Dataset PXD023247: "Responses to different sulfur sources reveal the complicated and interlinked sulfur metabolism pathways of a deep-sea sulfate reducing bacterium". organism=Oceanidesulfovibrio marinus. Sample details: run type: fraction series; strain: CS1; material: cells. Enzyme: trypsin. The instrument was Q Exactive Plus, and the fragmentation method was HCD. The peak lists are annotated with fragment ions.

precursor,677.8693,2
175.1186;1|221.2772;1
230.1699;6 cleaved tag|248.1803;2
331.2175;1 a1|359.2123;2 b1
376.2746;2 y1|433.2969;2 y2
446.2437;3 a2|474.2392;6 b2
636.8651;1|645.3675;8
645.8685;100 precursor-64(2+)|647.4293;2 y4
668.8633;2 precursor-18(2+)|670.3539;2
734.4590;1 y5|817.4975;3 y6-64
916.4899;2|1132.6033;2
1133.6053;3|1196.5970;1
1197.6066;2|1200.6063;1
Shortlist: {"[TMT6plex]-EDM[Oxidation]STLGK[TMT6plex]": "strong"}
Molecular formula: C51[13C]8H101N11[15N]2O20S
Calculated monoisotopic mass: 1353.7216 Da
Error: +1.8 ppm
Matched intensity: 83%
Cleavages seen: 6 of 7
Measured neutral mass: 1353.724 Da
Stretches of unproven order: T5-L6